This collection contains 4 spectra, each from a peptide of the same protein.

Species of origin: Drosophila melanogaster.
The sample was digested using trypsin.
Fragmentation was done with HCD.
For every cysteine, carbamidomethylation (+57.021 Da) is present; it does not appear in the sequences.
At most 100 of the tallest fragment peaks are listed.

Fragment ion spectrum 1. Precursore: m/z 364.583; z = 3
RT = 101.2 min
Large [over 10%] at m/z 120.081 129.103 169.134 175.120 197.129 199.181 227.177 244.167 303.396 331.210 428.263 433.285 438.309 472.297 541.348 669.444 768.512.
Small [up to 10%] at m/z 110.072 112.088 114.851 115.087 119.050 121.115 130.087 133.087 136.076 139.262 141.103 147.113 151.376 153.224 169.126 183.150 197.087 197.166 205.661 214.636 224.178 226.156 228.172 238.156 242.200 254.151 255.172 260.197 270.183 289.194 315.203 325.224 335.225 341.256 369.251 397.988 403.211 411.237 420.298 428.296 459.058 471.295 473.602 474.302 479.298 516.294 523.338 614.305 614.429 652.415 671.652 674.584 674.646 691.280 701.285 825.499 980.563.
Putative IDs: {"LLPVKLPGVR": "confident"}
Interpreted peaks: 112.088 is Imm-R-NH3 | 169.134 is int PV-CO | 175.120 is y1 | 197.129 is int PV | 199.181 is a2 | 214.636 is y4(2+) | 227.177 is b2 | 228.172 is int VK | 254.151 is int PGV | 289.194 is y8(3+) | 325.224 is int PVK | 331.210 is y3 | 335.225 is y6(2+) | 341.256 is int VKL | 411.237 is y4-NH3 | 428.263 is y4 | 433.285 is y8(2+) | 438.309 is int LPVK | 541.348 is y5 | 652.415 is y6-NH3 | 669.444 is y6 | 768.512 is y7

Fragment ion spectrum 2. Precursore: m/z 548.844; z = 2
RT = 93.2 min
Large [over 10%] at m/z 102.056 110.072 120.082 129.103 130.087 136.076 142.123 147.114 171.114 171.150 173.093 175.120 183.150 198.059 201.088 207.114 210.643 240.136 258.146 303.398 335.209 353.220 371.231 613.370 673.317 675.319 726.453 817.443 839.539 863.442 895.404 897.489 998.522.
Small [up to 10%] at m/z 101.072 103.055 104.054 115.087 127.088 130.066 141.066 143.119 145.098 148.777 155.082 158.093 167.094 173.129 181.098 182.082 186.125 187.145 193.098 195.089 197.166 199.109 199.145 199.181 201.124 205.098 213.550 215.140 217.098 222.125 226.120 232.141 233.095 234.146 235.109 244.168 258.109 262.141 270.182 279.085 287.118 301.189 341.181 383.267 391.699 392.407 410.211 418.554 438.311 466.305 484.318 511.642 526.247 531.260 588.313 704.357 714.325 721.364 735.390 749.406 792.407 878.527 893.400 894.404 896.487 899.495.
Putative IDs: {"EKLLPELVR": "probable"}
Interpreted peaks: 102.056 is a1 | 158.093 is y1-NH3 | 175.120 is y1 | 234.146 is b4-NH3(2+) | 240.136 is b2-H2O | 258.146 is b2 | 353.220 is b3-H2O | 371.231 is b3 | 466.305 is b4-H2O | 484.318 is b4 | 613.370 is y5 | 726.453 is y6 | 839.539 is y7
Likely also present: AEGYFGMYR (2+, m/z 547.24): 201.088 is b2 | 258.109 is b3 | 526.247 is y4 | 673.317 is y5 | 893.400 is y7

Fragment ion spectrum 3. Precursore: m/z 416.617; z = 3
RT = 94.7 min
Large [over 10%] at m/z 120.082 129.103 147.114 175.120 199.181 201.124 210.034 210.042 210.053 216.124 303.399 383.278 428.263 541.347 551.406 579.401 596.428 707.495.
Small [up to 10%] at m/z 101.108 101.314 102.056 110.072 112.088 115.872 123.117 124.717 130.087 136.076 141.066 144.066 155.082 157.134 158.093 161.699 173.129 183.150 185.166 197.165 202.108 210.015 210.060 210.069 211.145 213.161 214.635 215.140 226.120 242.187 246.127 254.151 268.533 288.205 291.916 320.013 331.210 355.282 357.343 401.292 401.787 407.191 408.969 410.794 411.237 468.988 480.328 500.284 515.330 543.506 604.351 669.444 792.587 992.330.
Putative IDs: {"RLLPVKLPGVR": "confident"}
Interpreted peaks: 101.108 is Imm-K | 112.088 is Imm-R-NH3 | 158.093 is y1-NH3 | 175.120 is y1 | 214.635 is y4(2+) | 254.151 is int PGV | 331.210 is y3 | 355.282 is a3 | 383.278 is b3 | 401.787 is b7-H2O(2+) | 410.794 is b7(2+) | 411.237 is y4-NH3 | 428.263 is y4 | 480.328 is b4 | 541.347 is y5 | 551.406 is a5 | 579.401 is b5 | 669.444 is y6 | 707.495 is b6

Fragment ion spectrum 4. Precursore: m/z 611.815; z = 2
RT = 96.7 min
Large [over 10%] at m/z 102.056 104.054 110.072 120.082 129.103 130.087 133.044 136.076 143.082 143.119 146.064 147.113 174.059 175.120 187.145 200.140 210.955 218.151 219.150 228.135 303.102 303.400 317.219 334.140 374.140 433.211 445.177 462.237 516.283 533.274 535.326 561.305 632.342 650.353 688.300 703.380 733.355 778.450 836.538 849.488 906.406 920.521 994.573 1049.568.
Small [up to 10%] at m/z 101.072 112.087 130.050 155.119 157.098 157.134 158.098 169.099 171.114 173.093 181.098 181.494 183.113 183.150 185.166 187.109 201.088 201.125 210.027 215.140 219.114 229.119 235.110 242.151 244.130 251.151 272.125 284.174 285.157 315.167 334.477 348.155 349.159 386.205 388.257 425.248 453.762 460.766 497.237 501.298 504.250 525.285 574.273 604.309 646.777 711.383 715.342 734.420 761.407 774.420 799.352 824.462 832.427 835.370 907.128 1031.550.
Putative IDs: {"[Acetyl]-MEAAKDFAVAK": "confident"}
Interpreted peaks: 102.056 is Imm-E | 104.054 is Imm-M | 120.082 is Imm-F | 129.103 is y1-H2O | 130.087 is y1-NH3 | 143.082 is int AA | 143.119 is int AV-CO | 146.064 is a1 | 147.113 is y1 | 171.114 is int AV | 173.093 is int EA-CO | 174.059 is b1 | 200.140 is y2-H2O | 201.088 is int EA | 201.125 is y2-NH3 | 218.151 is y2 | 219.114 is int FA | 242.151 is int AVA | 244.130 is int KD | 272.125 is int EAA | 303.102 is b2 | 315.167 is int AKD | 317.219 is y3 | 334.140 is int DFA | 374.140 is b3 | 386.205 is int AAKD | 388.257 is y4 | 425.248 is y8(2+) | 433.211 is int DFAV | 445.177 is b4 | 460.766 is y9(2+) | 462.237 is int AKDF | 516.283 is y10-H2O(2+) | 525.285 is y10(2+) | 535.326 is y5 | 632.342 is y6-H2O | 650.353 is y6 | 688.300 is b6 | 778.450 is y7 | 835.370 is b7 | 849.488 is y8 | 906.406 is b8 | 920.521 is y9 | 1031.550 is y10-H2O | 1049.568 is y10

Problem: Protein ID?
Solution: GH17623p (CG3364, Q7K332).

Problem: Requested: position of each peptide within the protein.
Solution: MEAAKDFAVAK (1-11), RLLPVKLPGVR (103-113), LLPVKLPGVR (104-113), EKLLPELVR (231-239).

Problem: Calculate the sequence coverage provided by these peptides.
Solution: The covered part amounts to 31 of 239 residues (13%).